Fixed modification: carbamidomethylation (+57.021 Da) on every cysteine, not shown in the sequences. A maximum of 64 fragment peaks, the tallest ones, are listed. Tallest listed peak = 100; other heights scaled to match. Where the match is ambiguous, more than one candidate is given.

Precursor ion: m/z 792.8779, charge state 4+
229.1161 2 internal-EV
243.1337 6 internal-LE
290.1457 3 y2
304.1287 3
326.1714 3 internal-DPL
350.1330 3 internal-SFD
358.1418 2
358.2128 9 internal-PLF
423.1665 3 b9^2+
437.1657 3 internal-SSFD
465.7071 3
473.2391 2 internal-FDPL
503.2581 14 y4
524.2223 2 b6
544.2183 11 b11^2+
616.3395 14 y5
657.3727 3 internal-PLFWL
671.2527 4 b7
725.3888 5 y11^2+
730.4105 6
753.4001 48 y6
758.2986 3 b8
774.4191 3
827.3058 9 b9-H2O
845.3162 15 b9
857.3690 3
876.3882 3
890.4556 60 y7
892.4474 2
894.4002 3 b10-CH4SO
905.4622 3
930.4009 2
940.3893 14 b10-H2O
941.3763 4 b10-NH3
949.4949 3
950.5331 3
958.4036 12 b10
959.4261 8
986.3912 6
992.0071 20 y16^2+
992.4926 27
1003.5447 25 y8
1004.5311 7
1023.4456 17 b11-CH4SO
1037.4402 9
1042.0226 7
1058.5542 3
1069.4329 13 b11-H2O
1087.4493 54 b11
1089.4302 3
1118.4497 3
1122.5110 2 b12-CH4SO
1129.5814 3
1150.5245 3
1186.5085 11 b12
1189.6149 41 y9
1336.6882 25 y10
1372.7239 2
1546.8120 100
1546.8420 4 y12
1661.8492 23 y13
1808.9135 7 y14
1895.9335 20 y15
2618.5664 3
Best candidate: TGGNGHM[Oxidation]SSLEVSSFDPLFWLHHINVDR
Chance of being right: 0.99
Next best: n/a
Formula: C140H206N40O43S | Precursor mass error: -1.8 ppm | Cleavages seen: 20 of 27 | Organism: Sordaria macrospora | Precursor neutral mass: 3167.482 Da | Order not shown by the fragments: T1-H6, N25-V26, D27-R28

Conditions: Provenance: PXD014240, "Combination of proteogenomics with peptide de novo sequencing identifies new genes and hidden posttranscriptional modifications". The origin of the sample is Sordaria macrospora. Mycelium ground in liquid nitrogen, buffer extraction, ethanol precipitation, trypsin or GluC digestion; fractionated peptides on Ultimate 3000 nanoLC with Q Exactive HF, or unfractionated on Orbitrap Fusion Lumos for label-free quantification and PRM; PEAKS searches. The sample: strain: R19027 (wild type); genotype: wild type; genome: PRJNA391581; material: mycelium; time: 7 days; medium: BMM liquid medium; method: trypsin digestion, pH 8. Enzymatic digestion was performed using trypsin.